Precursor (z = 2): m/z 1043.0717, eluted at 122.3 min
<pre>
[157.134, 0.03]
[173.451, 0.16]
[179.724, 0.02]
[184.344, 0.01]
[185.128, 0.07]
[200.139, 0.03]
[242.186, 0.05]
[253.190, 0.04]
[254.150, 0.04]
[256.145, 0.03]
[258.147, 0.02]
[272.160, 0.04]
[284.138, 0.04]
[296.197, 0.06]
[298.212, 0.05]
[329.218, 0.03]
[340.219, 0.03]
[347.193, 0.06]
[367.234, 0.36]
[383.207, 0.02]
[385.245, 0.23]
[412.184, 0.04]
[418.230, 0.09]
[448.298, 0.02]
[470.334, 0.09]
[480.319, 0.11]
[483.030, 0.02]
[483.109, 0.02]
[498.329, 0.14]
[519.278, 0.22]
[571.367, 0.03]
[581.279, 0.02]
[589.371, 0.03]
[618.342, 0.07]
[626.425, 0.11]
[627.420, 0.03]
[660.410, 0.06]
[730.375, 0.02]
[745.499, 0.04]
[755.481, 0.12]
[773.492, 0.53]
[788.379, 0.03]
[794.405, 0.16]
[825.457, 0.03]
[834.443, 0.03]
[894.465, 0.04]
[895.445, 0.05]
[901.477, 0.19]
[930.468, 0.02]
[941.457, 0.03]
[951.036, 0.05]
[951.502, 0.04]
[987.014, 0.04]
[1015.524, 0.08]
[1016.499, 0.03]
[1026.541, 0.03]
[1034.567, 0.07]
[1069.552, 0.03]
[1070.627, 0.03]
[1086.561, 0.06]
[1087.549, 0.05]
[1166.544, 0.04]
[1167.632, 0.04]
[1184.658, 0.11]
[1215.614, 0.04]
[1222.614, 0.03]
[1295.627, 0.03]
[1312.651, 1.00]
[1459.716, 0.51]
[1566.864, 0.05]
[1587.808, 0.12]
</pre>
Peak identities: 1312.651 -> y12 | 773.492 -> b7 | 1459.716 -> y13 | 367.234 -> b4-H2O | 385.245 -> b4 | 519.278 -> y5 | 901.477 -> y8 | 794.405 -> y14^2 | 498.329 -> b5 | 755.481 -> b7-H2O | 1587.808 -> y14 | 1184.658 -> b11 | 480.319 -> b5-H2O | 626.425 -> b6 | 470.334 -> a5 | 418.230 -> y4 | 1015.524 -> y9 | 185.128 -> b2 | 1034.567 -> parent-NH3^2 | 618.342 -> y6 | 347.193 -> y3 | 1086.561 -> y10 | 1566.864 -> b14 | 298.212 -> b3 | 242.186 -> int LK | 412.184 -> int PEAN | 745.499 -> a7 | 254.150 -> int ALS-H2O | 1215.614 -> y11 | 284.138 -> int PW | 894.465 -> y16^2 | 272.160 -> int ALS | 1167.632 -> b11-NH3 | 329.218 -> int SLK | 1295.627 -> y12-NH3 | 1070.627 -> b10 | 825.457 -> b15-H2O^2 | 157.134 -> a2 | 256.145 -> int PW-CO | 730.375 -> y13^2 | 383.207 -> int PWV | 258.147 -> y2-H2O
Best hit: IALSLKFPEANPWVTAAEK, firm
Mods: none; Molecular formula: C98H153N23O27; Explained intensity: 83%; Bond coverage: 14 of 18; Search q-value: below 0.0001; Protein: 4-hydroxy-3-methylbut-2-enyl diphosphate reductase (ispH, C0D1C6); Organism: [Clostridium] asparagiforme; Observed mass: 2084.129 Da; Residues the ladder does not order: I1-A2, P12-W13, A17-K19

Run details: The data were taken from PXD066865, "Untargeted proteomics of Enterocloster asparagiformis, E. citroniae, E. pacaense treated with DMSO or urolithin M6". The sample: material: cell lysate; treatment: vehicle (DMSO); time: 4 h. The sample was digested using trypsin. The instrument in this experiment was Orbitrap Fusion.